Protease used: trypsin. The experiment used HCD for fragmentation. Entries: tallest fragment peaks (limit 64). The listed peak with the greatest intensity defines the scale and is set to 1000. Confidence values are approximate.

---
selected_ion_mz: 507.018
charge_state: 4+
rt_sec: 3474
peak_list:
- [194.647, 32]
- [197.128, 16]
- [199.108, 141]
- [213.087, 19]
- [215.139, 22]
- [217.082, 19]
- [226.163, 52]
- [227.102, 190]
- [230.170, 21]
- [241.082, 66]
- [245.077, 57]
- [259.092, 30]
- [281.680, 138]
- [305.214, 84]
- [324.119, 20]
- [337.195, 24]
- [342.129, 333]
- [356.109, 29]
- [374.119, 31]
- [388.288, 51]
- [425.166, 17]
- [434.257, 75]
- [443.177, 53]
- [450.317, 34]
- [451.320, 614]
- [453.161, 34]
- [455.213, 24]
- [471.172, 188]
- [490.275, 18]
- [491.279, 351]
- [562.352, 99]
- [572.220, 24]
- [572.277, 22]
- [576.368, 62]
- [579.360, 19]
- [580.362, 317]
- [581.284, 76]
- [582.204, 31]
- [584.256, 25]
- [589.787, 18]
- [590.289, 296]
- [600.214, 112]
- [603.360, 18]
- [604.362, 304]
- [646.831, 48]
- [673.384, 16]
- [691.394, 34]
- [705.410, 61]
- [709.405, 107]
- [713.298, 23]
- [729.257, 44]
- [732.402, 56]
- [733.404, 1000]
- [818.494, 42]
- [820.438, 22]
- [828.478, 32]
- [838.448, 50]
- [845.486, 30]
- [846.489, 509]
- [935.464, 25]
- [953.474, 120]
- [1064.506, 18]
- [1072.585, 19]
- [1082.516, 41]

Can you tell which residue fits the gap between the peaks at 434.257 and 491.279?
Subtraction gives 57.022, which matches the residue mass of glycine (G) (57.021).

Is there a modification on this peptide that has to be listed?
Yes, the following: a TMTpro tag on the N-terminus and a TMTpro tag on K12.

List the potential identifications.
{"(+304.21)-EGLELPEDEEEK(+304.21)": 0.99}

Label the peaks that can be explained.
199.108 (internal-PE-CO) | 217.082 (internal-ED-CO) | 226.163 (y1++) | 227.102 (internal-PE) | 241.082 (internal-EE-H2O) | 245.077 (internal-ED) | 259.092 (internal-EE) | 281.680 (y2-H2O++) | 305.214 (whole tag) | 324.119 (internal-PED-H2O) | 342.129 (internal-PED) | 356.109 (internal-EDE-H2O) | 374.119 (internal-EDE) | 434.257 (b1) | 451.320 (y1) | 455.213 (internal-LPED) | 471.172 (internal-PEDE) | 491.279 (b2) | 562.352 (y2-H2O) | 576.368 (a3) | 580.362 (y2) | 581.284 (y7-H2O++) | 590.289 (y7++) | 600.214 (internal-PEDEE) | 604.362 (b3) | 646.831 (y8++) | 691.394 (y3-H2O) | 705.410 (a4) | 709.405 (y3) | 729.257 (internal-PEDEEE) | 733.404 (b4) | 818.494 (a5) | 820.438 (y4-H2O) | 828.478 (b5-H2O) | 838.448 (y4) | 846.489 (b5) | 935.464 (y5-H2O) | 953.474 (y5) | 1064.506 (y6-H2O) | 1072.585 (b7) | 1082.516 (y6)

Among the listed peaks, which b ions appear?
b1, b2, b3, b4, b5 and b7.

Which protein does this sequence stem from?
Heat shock protein HSP 90-alpha (Hsp90aa1, P07901), residues 548 to 559; it is shared, with other genes numbering 1.

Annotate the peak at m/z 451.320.
The identity of the m/z 451.320 peak is y1: the last residue (K), charge 1+.

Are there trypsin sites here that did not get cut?
No missed sites.